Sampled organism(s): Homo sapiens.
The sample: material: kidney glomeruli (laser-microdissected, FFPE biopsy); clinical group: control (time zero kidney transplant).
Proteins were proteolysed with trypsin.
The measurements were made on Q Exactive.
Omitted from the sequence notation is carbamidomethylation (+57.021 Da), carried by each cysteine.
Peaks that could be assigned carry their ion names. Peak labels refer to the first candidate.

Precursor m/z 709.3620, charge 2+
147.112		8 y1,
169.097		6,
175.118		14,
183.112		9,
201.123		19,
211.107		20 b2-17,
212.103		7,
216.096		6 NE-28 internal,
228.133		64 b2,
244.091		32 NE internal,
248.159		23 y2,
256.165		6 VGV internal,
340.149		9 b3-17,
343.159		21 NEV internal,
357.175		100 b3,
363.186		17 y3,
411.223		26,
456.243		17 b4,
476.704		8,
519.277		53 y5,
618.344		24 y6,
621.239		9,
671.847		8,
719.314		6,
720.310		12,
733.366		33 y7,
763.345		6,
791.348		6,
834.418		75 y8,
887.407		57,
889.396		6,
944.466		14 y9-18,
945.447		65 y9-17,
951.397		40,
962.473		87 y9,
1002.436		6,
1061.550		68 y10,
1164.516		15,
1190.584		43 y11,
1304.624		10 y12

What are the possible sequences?
INEVQTDVGVDTK 99%

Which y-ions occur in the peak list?
y1, y2, y3, y5, y6, y7, y8, y9, y10, y11 and y12.